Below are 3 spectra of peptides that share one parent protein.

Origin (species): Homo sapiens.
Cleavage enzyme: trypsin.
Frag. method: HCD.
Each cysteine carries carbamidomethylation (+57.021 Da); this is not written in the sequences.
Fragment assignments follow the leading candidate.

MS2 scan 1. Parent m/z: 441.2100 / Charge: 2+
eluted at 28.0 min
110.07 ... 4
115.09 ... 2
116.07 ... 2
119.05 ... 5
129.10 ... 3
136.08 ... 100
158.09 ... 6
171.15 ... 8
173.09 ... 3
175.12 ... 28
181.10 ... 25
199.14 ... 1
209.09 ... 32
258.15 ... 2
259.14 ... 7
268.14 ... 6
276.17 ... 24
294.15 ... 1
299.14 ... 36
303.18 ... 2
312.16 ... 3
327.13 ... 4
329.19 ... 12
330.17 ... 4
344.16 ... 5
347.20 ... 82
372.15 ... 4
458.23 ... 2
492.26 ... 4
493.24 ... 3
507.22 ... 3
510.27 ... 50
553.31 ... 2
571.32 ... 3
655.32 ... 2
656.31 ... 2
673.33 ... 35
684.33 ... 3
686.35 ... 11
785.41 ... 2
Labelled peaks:
- 136.08: imm Y
- 158.09: y1-NH3
- 173.09: int(AT)
- 175.12: y1
- 181.10: a2
- 209.09: b2
- 258.15: y2-H2O
- 259.14: y2-NH3
- 276.17: y2
- 299.14: int(YY-CO)
- 327.13: int(YY)
- 329.19: y3-H2O
- 330.17: y3-NH3
- 344.16: a3
- 347.20: y3
- 372.15: b3
- 492.26: y4-H2O
- 493.24: y4-NH3
- 510.27: y4
- 655.32: y5-H2O
- 656.31: y5-NH3
- 673.33: y5
Top candidate: (-17.03)-QPYYATR, probability 0.99

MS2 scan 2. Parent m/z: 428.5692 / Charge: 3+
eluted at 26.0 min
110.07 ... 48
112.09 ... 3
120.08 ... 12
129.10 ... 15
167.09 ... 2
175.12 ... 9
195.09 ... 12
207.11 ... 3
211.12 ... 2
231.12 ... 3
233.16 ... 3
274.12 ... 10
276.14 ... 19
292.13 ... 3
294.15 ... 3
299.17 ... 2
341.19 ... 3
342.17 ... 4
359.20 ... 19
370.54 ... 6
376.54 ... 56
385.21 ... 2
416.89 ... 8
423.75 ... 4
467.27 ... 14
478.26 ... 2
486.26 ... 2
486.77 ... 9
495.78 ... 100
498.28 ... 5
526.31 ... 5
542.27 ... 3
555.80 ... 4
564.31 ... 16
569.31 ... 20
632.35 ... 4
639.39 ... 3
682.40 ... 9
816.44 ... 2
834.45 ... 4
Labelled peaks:
- 110.07: imm H
- 112.09: imm R-NH3
- 120.08: imm F
- 129.10: a2
- 167.09: int(HG-CO)
- 175.12: y1
- 195.09: int(HG)
- 274.12: int(GSF-H2O)
- 276.14: b3-H2O
- 292.13: int(GSF)
- 294.15: b3
- 341.19: y3-H2O
- 342.17: y3-NH3
- 359.20: y3
- 376.54: y10^3
- 385.21: b8^2
- 423.75: y7^2
- 467.27: y8^2
- 486.77: y9-H2O^2
- 495.78: y9^2
- 498.28: y4-NH3
- 555.80: y10-NH3^2
- 564.31: y10^2
- 569.31: y5-NH3
- 682.40: y6-NH3
Top candidate: GVHGSFLARPSR, probability 0.99

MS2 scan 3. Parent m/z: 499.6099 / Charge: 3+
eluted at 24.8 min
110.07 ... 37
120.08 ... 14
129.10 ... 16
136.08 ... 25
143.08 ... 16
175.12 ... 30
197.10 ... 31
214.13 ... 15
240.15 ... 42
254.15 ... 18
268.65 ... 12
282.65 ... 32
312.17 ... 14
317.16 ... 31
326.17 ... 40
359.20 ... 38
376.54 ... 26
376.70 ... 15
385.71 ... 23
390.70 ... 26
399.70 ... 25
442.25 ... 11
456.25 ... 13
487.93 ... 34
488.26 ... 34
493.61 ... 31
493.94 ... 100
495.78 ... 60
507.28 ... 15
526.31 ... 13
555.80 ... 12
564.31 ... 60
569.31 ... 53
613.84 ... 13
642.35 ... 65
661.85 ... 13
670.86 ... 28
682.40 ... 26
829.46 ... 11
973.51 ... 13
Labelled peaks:
- 110.07: imm H
- 120.08: imm F
- 175.12: y1
- 197.10: b2-NH3
- 214.13: b2
- 254.15: b5^2
- 282.65: b6^2
- 317.16: b7-H2O^2
- 326.17: b7^2
- 359.20: y3
- 390.70: b8-H2O^2
- 399.70: b8^2
- 456.25: b9^2
- 493.61: p-H2O^3
- 493.94: p-NH3^3
- 495.78: y9^2
- 507.28: b5
- 555.80: y10-NH3^2
- 564.31: b6
- 569.31: y5-NH3
- 613.84: y11^2
- 642.35: y12^2
- 661.85: b13^2
- 682.40: y6-NH3
- 829.46: y7-NH3
- 973.51: y9-NH3
Top candidate: GRGVHGSFLARPSR, probability 0.99

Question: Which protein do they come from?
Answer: Tyrosine-protein phosphatase non-receptor type 6 (PTPN6, P29350).

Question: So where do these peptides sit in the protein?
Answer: GRGVHGSFLARPSR (20-33), GVHGSFLARPSR (22-33), QPYYATR (211-217).

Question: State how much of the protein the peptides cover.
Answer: They account for 21 of the protein's 595 residues (4%).